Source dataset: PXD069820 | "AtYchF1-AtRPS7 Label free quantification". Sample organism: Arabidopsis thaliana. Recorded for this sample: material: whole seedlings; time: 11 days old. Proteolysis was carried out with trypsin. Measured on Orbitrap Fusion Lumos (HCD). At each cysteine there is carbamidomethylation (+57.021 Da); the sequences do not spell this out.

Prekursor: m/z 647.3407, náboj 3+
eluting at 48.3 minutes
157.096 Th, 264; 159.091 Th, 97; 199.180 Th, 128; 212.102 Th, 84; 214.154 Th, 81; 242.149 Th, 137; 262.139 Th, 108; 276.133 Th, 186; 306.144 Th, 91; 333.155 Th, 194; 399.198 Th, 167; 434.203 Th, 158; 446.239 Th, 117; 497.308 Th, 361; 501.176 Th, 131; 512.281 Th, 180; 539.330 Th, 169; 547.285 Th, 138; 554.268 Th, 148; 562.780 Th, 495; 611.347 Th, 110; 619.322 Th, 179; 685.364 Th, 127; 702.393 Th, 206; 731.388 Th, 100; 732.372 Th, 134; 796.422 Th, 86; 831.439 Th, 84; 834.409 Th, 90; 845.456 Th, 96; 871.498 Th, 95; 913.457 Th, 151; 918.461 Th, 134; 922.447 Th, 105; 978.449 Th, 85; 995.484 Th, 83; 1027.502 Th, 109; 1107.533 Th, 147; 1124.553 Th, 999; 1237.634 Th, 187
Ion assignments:
- 262.139: y2 +DK
- 399.198: y3 +H
- 512.281: y4 +L
- 611.347: y5 +V
- 913.457: y8 +GNM
- 1027.502: y9 +N
- 1124.553: y10 +P
- 562.780: y10^2+
- 1237.634: y11 +L
- 619.322: y11^2+
- 157.096: b2 +GV
- 1107.533: y10-NH3
- 554.268: y10-NH3^2+
- 731.388: y13-NH3^2+
- 685.364: b7-H2O
- 212.102: int PN
- 214.154: int QI-CO
- 242.149: int QI
- 276.133: int FQ
- 306.144: int TGF
- 333.155: int GFQ
- 434.203: int TGFQ
- 446.239: int GFQI
Putative peptide: GVTGFQILPNGNMVLHDK (prob. 99%)
Molecular formula: C86H138N24O25S; Calculated mass: 1938.9986 Da; Share of listed intensity explained: 67%; Bonds covered: 9 of 17; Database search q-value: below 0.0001; Order taken from the database: G1-V2, T3-I7, G11-M13, D17-K18